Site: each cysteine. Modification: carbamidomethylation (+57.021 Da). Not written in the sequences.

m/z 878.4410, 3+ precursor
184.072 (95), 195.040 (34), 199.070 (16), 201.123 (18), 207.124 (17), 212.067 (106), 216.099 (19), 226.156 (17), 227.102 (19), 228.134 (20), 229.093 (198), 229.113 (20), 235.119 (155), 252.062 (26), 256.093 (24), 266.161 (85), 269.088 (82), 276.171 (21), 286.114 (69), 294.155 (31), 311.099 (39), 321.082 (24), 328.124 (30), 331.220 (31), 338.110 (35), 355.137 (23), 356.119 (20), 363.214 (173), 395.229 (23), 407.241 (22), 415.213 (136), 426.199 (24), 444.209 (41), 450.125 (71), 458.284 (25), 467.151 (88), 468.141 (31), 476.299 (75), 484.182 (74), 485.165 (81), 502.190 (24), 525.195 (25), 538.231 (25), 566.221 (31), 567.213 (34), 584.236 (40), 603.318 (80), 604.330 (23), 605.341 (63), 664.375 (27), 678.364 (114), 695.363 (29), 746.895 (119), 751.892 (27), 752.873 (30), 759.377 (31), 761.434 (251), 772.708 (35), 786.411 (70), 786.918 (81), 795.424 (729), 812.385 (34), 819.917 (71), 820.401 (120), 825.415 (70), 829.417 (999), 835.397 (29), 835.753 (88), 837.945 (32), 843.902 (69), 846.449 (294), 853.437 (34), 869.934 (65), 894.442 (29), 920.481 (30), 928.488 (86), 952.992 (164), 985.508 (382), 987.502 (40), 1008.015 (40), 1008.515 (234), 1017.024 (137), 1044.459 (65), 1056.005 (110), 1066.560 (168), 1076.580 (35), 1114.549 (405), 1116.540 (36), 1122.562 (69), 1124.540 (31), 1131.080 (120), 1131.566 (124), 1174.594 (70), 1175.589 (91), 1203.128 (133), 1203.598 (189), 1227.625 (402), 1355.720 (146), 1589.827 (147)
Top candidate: NNGSEVQSLDPHKIEGVPENNVTR
Confidence in the match: 99%
Theoretical neutral mass: 2632.2841 Da
Mass error: +6.5 ppm
Explained intensity: 68%
Bond coverage: 16 of 23
Order not fixed by the main ion series: S8-D10, P18-E19, N20-V22, T23-R24
Peak identities:
mz,ion
201.123,int(SL)
207.124,int(PH-28)
212.067,b2-17
216.099,int(QS)
227.102,int(PE)
228.134,int(VQ)
229.093,b2
235.119,int(PH)
266.161,int(HK)
269.088,b3-17
276.171,y2
286.114,b3
355.137,b4-18
356.119,b4-17
363.214,int(PHK)
415.213,y7^2
444.209,int(SEVQ)
476.299,int(PHKI)
484.182,b5-18
485.165,b5-17
502.190,b5
584.236,b6-17
603.318,y5
605.341,int(PHKIE)
678.364,y12^2
746.895,y13^2
786.411,y14-18^2
786.918,y14-17^2
795.424,y14^2
812.385,y7-17
829.417,y7
894.442,b17-17^2
928.488,y8
952.992,y17^2
985.508,y9
1008.015,y18-18^2
1008.515,y18-17^2
1017.024,y18^2
1044.459,b10
1066.560,y19^2
1114.549,y10
1122.562,y20-17^2
1131.080,y20^2
1174.594,y21^2
1227.625,y11
1355.720,y12
1589.827,y14

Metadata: The protease used was trypsin. Instrument: Q Exactive HF; fragmentation: HCD.